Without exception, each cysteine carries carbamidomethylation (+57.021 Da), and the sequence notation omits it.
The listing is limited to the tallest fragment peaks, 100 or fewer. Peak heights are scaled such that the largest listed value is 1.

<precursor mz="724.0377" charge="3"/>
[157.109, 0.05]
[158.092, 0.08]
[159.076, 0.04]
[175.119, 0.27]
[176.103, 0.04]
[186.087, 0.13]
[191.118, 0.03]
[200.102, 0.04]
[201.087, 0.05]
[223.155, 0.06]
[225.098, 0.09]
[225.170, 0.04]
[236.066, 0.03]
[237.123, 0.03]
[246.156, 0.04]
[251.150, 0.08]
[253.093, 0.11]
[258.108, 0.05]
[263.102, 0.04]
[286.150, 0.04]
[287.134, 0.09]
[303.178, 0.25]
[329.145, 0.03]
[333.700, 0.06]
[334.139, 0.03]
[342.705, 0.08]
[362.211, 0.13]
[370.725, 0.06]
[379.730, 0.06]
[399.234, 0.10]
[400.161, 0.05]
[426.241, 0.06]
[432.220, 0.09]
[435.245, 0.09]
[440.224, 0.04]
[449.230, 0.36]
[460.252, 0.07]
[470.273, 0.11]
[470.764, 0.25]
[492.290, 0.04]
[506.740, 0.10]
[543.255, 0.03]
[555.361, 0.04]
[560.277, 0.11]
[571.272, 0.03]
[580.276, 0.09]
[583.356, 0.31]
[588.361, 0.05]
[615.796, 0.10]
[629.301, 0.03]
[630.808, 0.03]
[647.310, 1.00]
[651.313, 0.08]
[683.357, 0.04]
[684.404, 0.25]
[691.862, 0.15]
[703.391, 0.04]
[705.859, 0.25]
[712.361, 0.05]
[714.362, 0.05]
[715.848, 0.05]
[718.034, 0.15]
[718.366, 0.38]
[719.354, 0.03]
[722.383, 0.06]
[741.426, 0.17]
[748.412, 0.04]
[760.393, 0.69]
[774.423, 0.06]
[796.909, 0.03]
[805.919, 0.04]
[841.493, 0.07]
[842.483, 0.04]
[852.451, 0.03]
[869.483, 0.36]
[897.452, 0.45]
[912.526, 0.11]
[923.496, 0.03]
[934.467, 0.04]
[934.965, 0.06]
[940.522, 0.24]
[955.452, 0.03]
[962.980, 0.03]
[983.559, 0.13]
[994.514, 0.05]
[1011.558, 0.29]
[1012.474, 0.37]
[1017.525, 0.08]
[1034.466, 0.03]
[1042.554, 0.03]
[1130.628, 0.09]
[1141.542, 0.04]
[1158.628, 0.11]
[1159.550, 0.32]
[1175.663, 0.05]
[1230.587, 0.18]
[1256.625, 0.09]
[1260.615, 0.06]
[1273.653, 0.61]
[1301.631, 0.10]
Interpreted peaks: 175.119 = y1 | 246.156 = y2 | 303.178 = y3 | 432.220 = y4 | 560.277 = y5 | 647.310 = y6 | 760.393 = y7 | 897.452 = y8 | 449.230 = y8^2+ | 1012.474 = y9 | 506.740 = y9^2+ | 1159.550 = y10 | 580.276 = y10^2+ | 1230.587 = y11 | 615.796 = y11^2+ | 1301.631 = y12 | 651.313 = y12^2+ | 399.234 = b3 | 470.273 = b4 | 583.356 = b5 | 684.404 = b6 | 342.705 = b6^2+ | 741.426 = b7 | 869.483 = b8 | 435.245 = b8^2+ | 940.522 = b9 | 470.764 = b9^2+ | 1011.558 = b10 | 1158.628 = b11 | 1273.653 = b12 | 705.859 = b13^2+ | 805.919 = b15^2+ | 934.467 = b17^2+ | 962.980 = b18^2+ | 157.109 = y1-H2O | 158.092 = y1-NH3 | 286.150 = y3-NH3 | 543.255 = y5-NH3 | 629.301 = y6-H2O | 440.224 = y8-H2O^2+ | 1141.542 = y10-H2O | 571.272 = y10-H2O^2+ | 191.118 = b3-H2O^2+ | 333.700 = b6-H2O^2+ | 362.211 = b7-H2O^2+ | 852.451 = b8-NH3 | 426.241 = b8-H2O^2+ | 923.496 = b9-NH3 | 1256.625 = b12-NH3 | 796.909 = b15-H2O^2+ | 555.361 = a5 | 841.493 = a8 | 912.526 = a9 | 983.559 = a10 | 1130.628 = a11 | 718.034 = precursor-H2O^3+ | 718.366 = precursor-NH3^3+ | 159.076 = internal TG | 186.087 = internal GQ | 200.102 = internal QA | 201.087 = internal EA | 223.155 = internal HL-CO | 225.098 = internal DH-CO | 251.150 = internal HL | 253.093 = internal DH | 258.108 = internal QE | 263.102 = internal FD | 287.134 = internal TGQ | 334.139 = internal AFD | 400.161 = internal FDH | 934.965 = b17^2+ iso1
Sequence: RIEALTGQAAFDHLSQEGAR
Conf.: 99%
Not ruled out: -
Mods: none
Molecular formula: C92H148N30O31
Calculated monoisotopic mass: 2169.0927 Da
Share of listed intensity explained: 88%
Source protein: Alanine--tRNA ligase (alaS, Q5LRU1)
Residues: 708-727
Organism: Ruegeria pomeroyi
Precursor neutral mass: 2169.091 Da

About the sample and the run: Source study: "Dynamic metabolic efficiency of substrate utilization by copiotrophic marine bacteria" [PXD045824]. Organisms in this study: Alteromonas macleodii and Ruegeria pomeroyi DSS-3. Conditions of this sample: strain: DSS-3; material: cells; medium: glucose + acetate. For digestion, trypsin was used. Mass spectrometer used: Orbitrap Fusion.